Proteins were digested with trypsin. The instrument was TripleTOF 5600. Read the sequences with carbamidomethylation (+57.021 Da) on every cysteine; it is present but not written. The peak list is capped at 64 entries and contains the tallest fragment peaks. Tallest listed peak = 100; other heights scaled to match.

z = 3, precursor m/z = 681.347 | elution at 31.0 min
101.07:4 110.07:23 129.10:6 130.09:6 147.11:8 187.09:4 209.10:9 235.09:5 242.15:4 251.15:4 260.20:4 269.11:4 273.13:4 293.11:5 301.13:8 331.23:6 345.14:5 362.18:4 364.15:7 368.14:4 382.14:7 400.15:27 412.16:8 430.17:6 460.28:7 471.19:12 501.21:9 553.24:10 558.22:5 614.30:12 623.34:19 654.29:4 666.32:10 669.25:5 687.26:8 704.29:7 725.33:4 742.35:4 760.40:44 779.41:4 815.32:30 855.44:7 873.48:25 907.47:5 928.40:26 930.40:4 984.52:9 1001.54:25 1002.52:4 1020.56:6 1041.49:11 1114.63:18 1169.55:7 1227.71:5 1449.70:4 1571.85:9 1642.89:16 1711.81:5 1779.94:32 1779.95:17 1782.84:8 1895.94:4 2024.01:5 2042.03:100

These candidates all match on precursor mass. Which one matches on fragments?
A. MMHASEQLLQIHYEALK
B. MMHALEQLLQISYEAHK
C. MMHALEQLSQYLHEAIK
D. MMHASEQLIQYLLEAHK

Best fit: A

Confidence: firm
Fragment assignments: 147.11 is y1, 260.20 is y2, 331.23 is y3, 460.28 is y4, 623.34 is y5, 760.40 is y6, 873.48 is y7, 1001.54 is y8, 1114.63 is y9, 1227.71 is y10, 1571.85 is y13, 1642.89 is y14, 1779.94 is y15, 400.15 is b3, 471.19 is b4, 558.22 is b5, 687.26 is b6, 815.32 is b7, 928.40 is b8, 1041.49 is b9, 1169.55 is b10, 1711.81 is b14, 1782.84 is b15, 1895.94 is b16, 129.10 is y1-H2O, 130.09 is y1-NH3, 984.52 is y8-NH3, 382.14 is b3-H2O, 669.25 is b6-H2O, 235.09 is a2, 2042.03 is parent, 209.10 is int. HA, 242.15 is int. QL, 251.15 is int. IH, 269.11 is int. MH, 273.13 is int. HY-CO, 293.11 is int. YE, 301.13 is int. HY, 345.14 is int. SEQ, 364.15 is int. YEA, 412.16 is int. HYE-H2O, 430.17 is int. HYE, 501.21 is int. HYEA, 101.07 is imm Q, 110.07 is imm H